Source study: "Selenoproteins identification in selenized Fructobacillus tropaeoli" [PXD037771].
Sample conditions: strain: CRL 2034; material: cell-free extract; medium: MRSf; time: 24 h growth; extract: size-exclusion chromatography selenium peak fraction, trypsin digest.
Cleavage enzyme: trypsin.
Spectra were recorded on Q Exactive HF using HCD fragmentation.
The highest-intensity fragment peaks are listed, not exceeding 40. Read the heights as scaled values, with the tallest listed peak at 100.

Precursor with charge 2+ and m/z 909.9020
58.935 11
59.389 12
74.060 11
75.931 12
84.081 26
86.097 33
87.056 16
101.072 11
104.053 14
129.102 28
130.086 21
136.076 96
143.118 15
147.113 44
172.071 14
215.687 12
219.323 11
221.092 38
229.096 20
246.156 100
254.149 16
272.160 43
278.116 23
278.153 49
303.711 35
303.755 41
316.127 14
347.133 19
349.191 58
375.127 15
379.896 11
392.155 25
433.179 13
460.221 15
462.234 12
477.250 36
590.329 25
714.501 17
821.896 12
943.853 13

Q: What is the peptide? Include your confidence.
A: YGGNSTDYQDQLQAMK (prob. 0.99)

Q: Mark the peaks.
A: 74.060 (imm T) | 84.081 (imm K-17) | 86.097 (imm L/I) | 87.056 (imm N) | 101.072 (imm Q) | 104.053 (imm M) | 129.102 (y1-18) | 130.086 (y1-17) | 136.076 (imm Y) | 147.113 (y1) | 172.071 (int(GN)) | 221.092 (b2) | 278.116 (b3) | 278.153 (y2) | 316.127 (int(GGNS)) | 349.191 (y3) | 375.127 (b4-17) | 392.155 (b4) | 460.221 (y4-17) | 477.250 (y4) | 590.329 (y5)

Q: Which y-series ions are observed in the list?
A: y1, y2, y3, y4 and y5.

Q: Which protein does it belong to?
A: LysM domain-containing protein (FTRO_0070560, A0A3F3HHD4), residues 307 to 322; number of other genes with the same peptide: 1.

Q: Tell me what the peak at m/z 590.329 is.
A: mz=590.329; ion=y5; description=the last 5 residues (LQAMK), charge 1+

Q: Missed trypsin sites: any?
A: None present.